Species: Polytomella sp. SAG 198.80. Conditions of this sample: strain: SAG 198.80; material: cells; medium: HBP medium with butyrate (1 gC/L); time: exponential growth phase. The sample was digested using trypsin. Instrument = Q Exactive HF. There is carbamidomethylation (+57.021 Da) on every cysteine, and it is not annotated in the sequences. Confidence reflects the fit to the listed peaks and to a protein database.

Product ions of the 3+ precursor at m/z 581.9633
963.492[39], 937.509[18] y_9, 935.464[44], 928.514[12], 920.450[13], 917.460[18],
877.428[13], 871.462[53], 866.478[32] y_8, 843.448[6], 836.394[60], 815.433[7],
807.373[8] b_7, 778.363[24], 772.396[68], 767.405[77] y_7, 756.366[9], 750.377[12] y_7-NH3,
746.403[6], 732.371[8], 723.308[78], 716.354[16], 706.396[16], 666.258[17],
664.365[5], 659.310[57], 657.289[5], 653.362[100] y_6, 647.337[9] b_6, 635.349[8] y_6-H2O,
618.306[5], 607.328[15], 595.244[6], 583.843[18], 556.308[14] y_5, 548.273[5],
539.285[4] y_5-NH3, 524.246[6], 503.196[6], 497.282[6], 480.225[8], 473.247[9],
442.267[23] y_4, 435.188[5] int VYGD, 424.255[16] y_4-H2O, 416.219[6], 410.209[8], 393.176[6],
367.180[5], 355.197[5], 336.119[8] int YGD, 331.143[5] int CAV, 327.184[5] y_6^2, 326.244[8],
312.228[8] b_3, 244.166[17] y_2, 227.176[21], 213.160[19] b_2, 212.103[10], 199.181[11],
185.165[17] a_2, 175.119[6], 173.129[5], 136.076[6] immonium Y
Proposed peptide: VLVYGDCAVNPNPTPK [high]
Modified residues: only the fixed ones
Calculated monoisotopic mass: 1742.8662 Da
Cleavages seen: 10 of 15
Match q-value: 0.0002
Residues the ladder does not order: V1-L2, Y4-D6, P13-T14, P15-K16